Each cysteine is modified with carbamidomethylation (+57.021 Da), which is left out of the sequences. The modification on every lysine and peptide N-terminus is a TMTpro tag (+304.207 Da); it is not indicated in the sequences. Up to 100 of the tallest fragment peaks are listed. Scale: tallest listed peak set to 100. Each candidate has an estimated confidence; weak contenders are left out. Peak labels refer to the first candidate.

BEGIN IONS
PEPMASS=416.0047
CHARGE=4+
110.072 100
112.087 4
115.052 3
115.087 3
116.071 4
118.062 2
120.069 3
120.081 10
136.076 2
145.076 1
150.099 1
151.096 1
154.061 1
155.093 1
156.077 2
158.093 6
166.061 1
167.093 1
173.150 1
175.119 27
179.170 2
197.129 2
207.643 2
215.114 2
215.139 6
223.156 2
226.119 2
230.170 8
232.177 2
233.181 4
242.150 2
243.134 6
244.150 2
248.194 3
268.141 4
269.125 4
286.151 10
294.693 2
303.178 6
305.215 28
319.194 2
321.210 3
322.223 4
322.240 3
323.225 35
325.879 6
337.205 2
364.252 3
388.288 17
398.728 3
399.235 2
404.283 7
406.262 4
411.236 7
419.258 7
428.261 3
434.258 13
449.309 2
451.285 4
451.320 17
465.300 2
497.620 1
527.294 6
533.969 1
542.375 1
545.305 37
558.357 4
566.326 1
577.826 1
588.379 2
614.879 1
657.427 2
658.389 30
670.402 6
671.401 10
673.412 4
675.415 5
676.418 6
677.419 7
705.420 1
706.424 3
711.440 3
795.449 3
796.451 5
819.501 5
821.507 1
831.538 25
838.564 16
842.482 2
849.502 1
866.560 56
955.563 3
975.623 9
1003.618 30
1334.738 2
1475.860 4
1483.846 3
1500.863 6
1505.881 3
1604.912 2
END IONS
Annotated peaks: y1 +R 175.119, y2 +Q 303.178, y4 +EI 545.305, y5 +L 658.389, y6 +H 795.449, b1 +E 434.258, b2 +K 866.560, b3 +H 1003.618, y1-NH3 158.093, y2-NH3 286.151, y3-NH3 399.235, y4-H2O 527.294, b6-NH3++ 671.401, a1 406.262, a2 838.564, a3 975.623, internal LE-CO 215.139, internal IQ 242.150, internal LE 243.134, imm. H 110.072, imm. R-NH3 112.087, tag ion 305.215
Possible identities: {"EKHLEIQR": 0.99}
Formula: C61[13C]14H127N17[15N]4O20 | Monoisotopic mass: 1659.9917 Da | Source protein: Haloacid dehalogenase-like hydrolase domain-containing 5 (HDHD5, A0A9F2RAV0) | Taxon: Python bivittatus | Measured neutral mass: 1659.990 Da | Order not fixed by the main ion series: E5-I6

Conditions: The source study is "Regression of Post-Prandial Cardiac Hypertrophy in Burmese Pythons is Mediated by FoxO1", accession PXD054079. The sample was prepared from Python bivittatus. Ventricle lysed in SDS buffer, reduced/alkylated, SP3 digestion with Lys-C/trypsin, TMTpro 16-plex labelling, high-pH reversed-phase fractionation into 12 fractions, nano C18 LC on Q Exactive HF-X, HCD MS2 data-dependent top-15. Recorded for this sample: material: heart ventricle tissue; mixed: pooled feeding timepoints (TMT multiplex). Proteins were cut into peptides with trypsin. Recorded on Q Exactive HF-X. Charge deconvolution was applied to those fragments whose charge was readable.